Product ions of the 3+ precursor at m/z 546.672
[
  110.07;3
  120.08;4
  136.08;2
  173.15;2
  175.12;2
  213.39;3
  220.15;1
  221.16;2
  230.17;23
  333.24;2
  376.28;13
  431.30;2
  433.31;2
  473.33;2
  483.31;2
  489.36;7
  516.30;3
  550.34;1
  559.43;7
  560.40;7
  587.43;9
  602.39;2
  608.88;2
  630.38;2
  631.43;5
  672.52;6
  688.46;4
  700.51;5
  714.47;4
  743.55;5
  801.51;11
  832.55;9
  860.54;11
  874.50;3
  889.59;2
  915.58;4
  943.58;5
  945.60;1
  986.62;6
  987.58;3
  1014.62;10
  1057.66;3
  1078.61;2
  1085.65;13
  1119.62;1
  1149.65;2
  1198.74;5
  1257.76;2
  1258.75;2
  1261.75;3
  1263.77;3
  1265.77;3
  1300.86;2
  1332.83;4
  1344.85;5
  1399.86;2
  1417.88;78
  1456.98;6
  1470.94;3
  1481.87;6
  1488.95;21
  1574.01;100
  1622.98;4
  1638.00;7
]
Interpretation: [TMT6plex]-K[TMT6plex]LC[Carbamidomethyl]M[Oxidation]AALK[TMT6plex]
Certainty: firm, 99%
PTMs: a TMT 6/10/11-plex tag on the N-terminus, a TMT 6/10/11-plex tag on K1, carbamidomethylation on C3, oxidation on M4 and a TMT 6/10/11-plex tag on K8 | Formula: C64[13C]12H135N14[15N]3O17S2 | Monoisotopic mass: 1636.9977 Da | Matched intensity: 33% | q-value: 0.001 | Measured neutral mass: 1636.994 Da
Fragment ions:
[
  110.07;3 [unknown]
  120.08;4 [unknown]
  136.08;2 [unknown]
  173.15;2 [unknown]
  175.12;2 [unknown]
  213.39;3 [unknown]
  220.15;1 [unknown]
  221.16;2 [unknown]
  230.17;23 [cleaved tag]
  333.24;2 [unknown]
  376.28;13 [y1]
  431.30;2 [unknown]
  433.31;2 [unknown]
  473.33;2 [unknown]
  483.31;2 [unknown]
  489.36;7 [y2]
  516.30;3 [unknown]
  550.34;1 [unknown]
  559.43;7 [a1]
  560.40;7 [y3]
  587.43;9 [b1]
  602.39;2 [unknown]
  608.88;2 [unknown]
  630.38;2 [unknown]
  631.43;5 [y4]
  672.52;6 [a2]
  688.46;4 [unknown]
  700.51;5 [b2]
  714.47;4 [y5-CH4SO]
  743.55;5 [unknown]
  801.51;11 [unknown]
  832.55;9 [a3]
  860.54;11 [b3]
  874.50;3 [y6-CH4SO]
  889.59;2 [unknown]
  915.58;4 [unknown]
  943.58;5 [b4-CH4SO]
  945.60;1 [unknown]
  986.62;6 [unknown]
  987.58;3 [y7-CH4SO]
  1014.62;10 [b5-CH4SO]
  1057.66;3 [unknown]
  1078.61;2 [b5]
  1085.65;13 [b6-CH4SO]
  1119.62;1 [unknown]
  1149.65;2 [b6]
  1198.74;5 [b7-CH4SO]
  1257.76;2 [unknown]
  1258.75;2 [unknown]
  1261.75;3 [unknown]
  1263.77;3 [unknown]
  1265.77;3 [unknown]
  1300.86;2 [unknown]
  1332.83;4 [unknown]
  1344.85;5 [unknown]
  1399.86;2 [unknown]
  1417.88;78 [unknown]
  1456.98;6 [unknown]
  1470.94;3 [unknown]
  1481.87;6 [unknown]
  1488.95;21 [unknown]
  1574.01;100 [unknown]
  1622.98;4 [unknown]
  1638.00;7 [p]
]

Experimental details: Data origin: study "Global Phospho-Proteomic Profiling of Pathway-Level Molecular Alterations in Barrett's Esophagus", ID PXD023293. In terms of species, the sample is from Homo sapiens. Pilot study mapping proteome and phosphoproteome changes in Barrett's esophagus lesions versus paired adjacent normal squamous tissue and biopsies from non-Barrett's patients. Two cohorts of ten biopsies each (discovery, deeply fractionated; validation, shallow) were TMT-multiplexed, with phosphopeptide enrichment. Sample details: material: esophageal biopsy; multiplexed: Barrett's esophagus, paired adjacent normal and non-Barrett's control biopsies. Enzyme used for proteolysis: trypsin. The measurements were made on Q Exactive HF-X. The peak lists were processed by MaxQuant, which moves fragments of known charge to their 1+ m/z.